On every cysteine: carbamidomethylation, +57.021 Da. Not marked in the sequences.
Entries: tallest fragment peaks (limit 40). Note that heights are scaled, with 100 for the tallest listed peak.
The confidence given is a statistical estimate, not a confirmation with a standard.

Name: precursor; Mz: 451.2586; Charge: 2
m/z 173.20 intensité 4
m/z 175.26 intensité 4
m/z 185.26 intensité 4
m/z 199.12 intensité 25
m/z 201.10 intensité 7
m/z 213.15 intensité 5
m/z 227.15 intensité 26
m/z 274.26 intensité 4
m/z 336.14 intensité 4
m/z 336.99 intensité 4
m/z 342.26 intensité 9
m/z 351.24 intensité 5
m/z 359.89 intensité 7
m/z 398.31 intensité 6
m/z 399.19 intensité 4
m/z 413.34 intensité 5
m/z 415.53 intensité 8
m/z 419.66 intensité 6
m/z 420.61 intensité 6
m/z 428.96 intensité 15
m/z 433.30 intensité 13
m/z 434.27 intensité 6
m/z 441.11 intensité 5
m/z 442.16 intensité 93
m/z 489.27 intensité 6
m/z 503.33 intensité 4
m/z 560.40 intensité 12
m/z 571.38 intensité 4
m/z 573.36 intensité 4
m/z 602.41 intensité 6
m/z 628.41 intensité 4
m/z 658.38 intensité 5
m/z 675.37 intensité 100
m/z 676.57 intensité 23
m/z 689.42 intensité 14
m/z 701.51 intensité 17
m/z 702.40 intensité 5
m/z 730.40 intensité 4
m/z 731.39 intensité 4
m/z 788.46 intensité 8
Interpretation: LLDANTVR (0.99)
Mods: none
Molecular formula: C38H68N12O13
Precursor mass error: -0.3 ppm
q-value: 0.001
Species: Myxococcus xanthus
Neutral mass: 900.503 Da
Cleavage: one end was not made by the enzyme
Annotation: y1 175.26, y2 274.26, y4 489.27, y5 560.40, y6 675.37, y7 788.46, b2 227.15, b3 342.26, b4 413.34, b6 628.41, y6-NH3 658.38, a2 199.12, p-H2O(2+) 442.16, y6 M+1 676.57

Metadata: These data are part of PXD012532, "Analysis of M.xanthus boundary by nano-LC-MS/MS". Material from Myxococcus xanthus DK 1622 was analysed. Proteomics of Myxococcus xanthus colony boundaries formed between wild-type DK1622 and the incompatible immunity mutant ΔMXAN_0049 on agar plates. Cells from the boundary zone are compared with cells from non-boundary interaction zones (DK1622 against DK1622 and ΔMXAN_0049 against ΔMXAN_0049), with three biological replicates each. Experimental condition: strain: DK1622; material: colony cells from interaction zone; medium: CTT agar (1.5%); pairing: wild type with wild type (non-boundary); genotype: wild type. enzyme=trypsin. The spectra come from LTQ Orbitrap Velos, and fragmentation was by CID. Fragment masses are of low resolution, good to about 0.5 m/z.